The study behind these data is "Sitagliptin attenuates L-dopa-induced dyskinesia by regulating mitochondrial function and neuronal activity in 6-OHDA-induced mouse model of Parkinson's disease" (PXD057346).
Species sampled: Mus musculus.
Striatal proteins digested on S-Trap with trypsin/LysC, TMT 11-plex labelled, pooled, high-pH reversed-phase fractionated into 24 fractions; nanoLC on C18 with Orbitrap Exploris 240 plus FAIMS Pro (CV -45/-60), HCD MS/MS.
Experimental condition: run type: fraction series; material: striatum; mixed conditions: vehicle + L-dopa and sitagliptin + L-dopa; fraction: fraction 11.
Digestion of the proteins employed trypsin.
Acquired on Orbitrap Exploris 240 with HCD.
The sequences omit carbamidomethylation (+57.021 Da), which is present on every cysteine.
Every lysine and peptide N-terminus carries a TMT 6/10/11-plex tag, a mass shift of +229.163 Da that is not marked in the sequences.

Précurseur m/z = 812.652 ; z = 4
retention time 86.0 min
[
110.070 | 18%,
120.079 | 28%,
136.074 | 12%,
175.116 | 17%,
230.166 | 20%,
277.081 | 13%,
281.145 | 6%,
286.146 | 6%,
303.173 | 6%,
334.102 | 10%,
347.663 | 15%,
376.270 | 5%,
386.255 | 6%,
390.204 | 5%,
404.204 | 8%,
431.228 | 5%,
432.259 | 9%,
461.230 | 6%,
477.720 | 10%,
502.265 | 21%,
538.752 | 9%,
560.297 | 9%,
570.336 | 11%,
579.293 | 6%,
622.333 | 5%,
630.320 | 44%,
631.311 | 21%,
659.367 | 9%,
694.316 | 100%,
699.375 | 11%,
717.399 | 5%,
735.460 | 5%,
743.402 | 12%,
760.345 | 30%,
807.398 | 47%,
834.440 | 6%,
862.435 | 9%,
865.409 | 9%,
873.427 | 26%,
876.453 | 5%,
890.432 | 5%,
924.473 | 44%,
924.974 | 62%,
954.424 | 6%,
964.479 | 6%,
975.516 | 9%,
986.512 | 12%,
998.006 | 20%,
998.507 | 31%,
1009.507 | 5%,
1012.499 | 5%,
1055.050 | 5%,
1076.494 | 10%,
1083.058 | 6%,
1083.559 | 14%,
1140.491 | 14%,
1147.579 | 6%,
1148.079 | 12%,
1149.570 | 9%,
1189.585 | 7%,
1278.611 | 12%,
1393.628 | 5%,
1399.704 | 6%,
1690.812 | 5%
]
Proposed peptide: TTM(ox)DLM(ox)EGIFPKDEYLLEEAQQR [confident, 99%]
PTMs: oxidation on M3 and oxidation on M6
Chemical formula: C136[13C]8H229N31[15N]2O47S2
Bond coverage: 20 of 22
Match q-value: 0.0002
Source protein: Protein Shroom2 (Shroom2, A2ALU4)
Neutral mass: 3246.579 Da
Peak annotations: y1 +R = 175.116; y2 +Q = 303.173; y3 +Q = 431.228; y4 +A = 502.265; y5 +E = 631.311; y6 +E = 760.345; y7 +L = 873.427; y8 +L = 986.512; y9 +Y = 1149.570; y10 +E = 1278.611; y11 +D = 1393.628; y13++ +PK = 924.473; y14++ +F = 998.006; y16++ +GI = 1083.058; y17++ +E = 1147.579; y20+++ +DLM(ox) = 890.432; b2 +TT = 432.259; b3 +M(ox) = 579.293; b4 +D = 694.316; b5 +L = 807.398; b6 +M(ox) = 954.424; b8 +EG = 1140.491; y2-NH3 = 286.146; b4-CH4SO = 630.320; b5-CH4SO = 743.402; b8-CH4SO = 1076.494; internal M(ox)E = 277.081; internal M(ox)EG = 334.102; internal PKD = 570.336; internal PKDE = 699.375; internal FPKD = 717.399; internal PKDEY = 862.435; internal PKDEYL = 975.516; immonium F = 120.079; immonium Y = 136.074; cleaved tag = 230.166; y13++ M+1 = 924.974; y14++ M+1 = 998.507; y16++ M+1 = 1083.559; y17++ M+1 = 1148.079